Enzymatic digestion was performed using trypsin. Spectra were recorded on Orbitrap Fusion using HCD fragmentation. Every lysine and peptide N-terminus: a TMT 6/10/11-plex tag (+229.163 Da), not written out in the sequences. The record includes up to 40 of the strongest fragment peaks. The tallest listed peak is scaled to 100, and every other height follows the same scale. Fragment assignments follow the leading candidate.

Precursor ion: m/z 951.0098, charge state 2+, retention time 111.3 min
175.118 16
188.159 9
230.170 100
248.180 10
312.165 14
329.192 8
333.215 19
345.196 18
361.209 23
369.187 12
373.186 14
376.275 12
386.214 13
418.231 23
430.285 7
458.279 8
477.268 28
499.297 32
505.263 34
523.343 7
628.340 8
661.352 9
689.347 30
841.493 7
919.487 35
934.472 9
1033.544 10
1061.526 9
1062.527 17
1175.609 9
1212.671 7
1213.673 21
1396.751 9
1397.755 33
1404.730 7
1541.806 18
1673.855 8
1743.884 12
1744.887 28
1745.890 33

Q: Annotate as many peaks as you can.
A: y1 = 175.118 | y3 = 329.192 | y4 = 386.214 | y5 = 499.297 | y6 = 628.340 | y11 = 1212.671 | y13 = 1396.751 | b1 = 361.209 | b2 = 418.231 | b3 = 505.263 | b5 = 689.347 | b8 = 1061.526 | y3-NH3 = 312.165 | y4-NH3 = 369.187 | a1 = 333.215 | a3 = 477.268 | a5 = 661.352 | internal-PFQ = 373.186 | cleaved tag = 230.170

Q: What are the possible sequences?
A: MGSPSPFQLVELGPGR (near certain)